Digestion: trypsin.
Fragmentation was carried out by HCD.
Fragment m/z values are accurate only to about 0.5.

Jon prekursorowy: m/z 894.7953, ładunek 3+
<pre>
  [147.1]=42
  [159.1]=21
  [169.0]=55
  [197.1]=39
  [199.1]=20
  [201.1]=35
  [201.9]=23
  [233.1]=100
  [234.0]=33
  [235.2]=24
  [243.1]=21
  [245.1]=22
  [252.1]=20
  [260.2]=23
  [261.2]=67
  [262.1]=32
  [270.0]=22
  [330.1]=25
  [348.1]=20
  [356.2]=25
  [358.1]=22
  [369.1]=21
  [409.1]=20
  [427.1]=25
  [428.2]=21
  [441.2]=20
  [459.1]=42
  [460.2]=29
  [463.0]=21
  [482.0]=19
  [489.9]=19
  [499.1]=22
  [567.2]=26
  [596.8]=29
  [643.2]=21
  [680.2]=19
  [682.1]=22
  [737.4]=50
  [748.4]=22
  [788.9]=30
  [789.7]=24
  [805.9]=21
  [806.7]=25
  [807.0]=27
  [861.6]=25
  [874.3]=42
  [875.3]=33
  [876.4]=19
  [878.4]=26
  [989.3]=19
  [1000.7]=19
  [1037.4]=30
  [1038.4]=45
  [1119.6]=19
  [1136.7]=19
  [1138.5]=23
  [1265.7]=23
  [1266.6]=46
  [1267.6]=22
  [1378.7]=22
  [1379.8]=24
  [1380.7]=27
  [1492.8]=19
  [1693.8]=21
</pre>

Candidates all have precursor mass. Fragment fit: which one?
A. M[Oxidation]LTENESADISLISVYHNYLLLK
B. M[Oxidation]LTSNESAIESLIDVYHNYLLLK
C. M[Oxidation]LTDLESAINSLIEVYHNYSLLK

Option: C; peptide: M[Oxidation]LTDLESAINSLIEVYHNYSLLK. b and y ions with a match: 4 for A, 3 for B and 13 for C.

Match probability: 99%
Peak labels:
mz,ion
233.1,a2
261.2,b2
737.4,y6
459.1,b4-H2O
147.1,y1
874.3,y7
1037.4,y8
356.2,y3-NH3
1379.8,y11 M+1
1265.7,y10
260.2,y2
1378.7,y11
243.1,y2-NH3 or b2-H2O
369.1,y6++
1136.7,y9